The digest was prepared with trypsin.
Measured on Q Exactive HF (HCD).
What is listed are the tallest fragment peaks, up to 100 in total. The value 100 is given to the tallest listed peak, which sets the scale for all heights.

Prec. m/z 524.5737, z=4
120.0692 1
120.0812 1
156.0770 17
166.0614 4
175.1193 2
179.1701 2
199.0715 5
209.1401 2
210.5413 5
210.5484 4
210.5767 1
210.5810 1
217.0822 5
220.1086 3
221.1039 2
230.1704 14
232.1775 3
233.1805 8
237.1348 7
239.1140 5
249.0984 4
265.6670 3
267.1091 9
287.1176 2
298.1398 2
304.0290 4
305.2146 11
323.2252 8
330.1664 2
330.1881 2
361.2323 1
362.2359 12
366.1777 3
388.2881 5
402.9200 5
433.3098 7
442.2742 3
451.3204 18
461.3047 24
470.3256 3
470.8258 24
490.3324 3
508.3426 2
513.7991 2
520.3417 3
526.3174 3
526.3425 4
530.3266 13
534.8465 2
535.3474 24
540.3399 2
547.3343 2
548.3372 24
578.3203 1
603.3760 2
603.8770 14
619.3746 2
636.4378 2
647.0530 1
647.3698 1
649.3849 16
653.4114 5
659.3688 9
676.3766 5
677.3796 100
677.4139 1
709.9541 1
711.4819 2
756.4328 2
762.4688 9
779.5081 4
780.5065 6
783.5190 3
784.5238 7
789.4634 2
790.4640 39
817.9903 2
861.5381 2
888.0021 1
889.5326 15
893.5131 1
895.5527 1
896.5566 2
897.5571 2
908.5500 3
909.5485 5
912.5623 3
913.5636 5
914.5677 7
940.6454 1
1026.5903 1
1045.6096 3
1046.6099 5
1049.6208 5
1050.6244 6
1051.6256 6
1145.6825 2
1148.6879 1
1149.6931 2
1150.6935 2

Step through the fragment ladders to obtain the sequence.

The uncharged mass of the precursor at m/z 524.5737 (4+) is 2094.266 Da.

For the b series, read from the N-terminus and start from a proton (1.007):
b1 362.2359: +361.2286 = G with the terminal +304.21
b2 461.3047: +99.0688 = V
b3 548.3372: +87.0325 = S
b4 677.3796: +129.0424 = E
b5 790.4640: +113.0844 = L/I
b6 889.5326: +99.0686 = V
b7 1026.5903: +137.0577 = H
Delta mass, final b ion to full peptide (MH+ minus water): 1050.67 = residues left unassigned

Sequence with mass gaps: [TMTpro]-GVSELVH(1050.67 Da). L = Leu or Ile.

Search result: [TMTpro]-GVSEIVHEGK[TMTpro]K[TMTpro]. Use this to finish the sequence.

1050.67 = EGK[TMTpro]K[TMTpro] (calculated 1050.668)
Total: 2094.262 Da calculated, 2094.266 Da from the precursor.

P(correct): 0.98
Identified fragments: 451.3204 y1, 940.6454 y3, 470.8258 y3++, 535.3474 y4++, 603.8770 y5++, 402.9200 y5+++, 653.4114 y6++, 709.9541 y7++, 817.9903 y9++, 362.2359 b1, 461.3047 b2, 548.3372 b3, 677.3796 b4, 790.4640 b5, 889.5326 b6, 1026.5903 b7, 513.7991 b7++, 578.3203 b8++, 526.3425 y4-H2O++, 530.3266 b3-H2O, 659.3688 b4-H2O, 433.3098 a2, 520.3417 a3, 649.3849 a4, 762.4688 a5, 861.5381 a6, 199.0715 int SE-H2O, 209.1401 int VH-CO, 217.0822 int SE, 237.1348 int VH, 239.1140 int HE-CO, 249.0984 int HE-H2O, 267.1091 int HE, 330.1664 int SEI, 366.1777 int VHE, 490.3324 int GK[TMTpro], 619.3746 int EGK[TMTpro], 756.4328 int HEGK[TMTpro], 305.2146 whole tag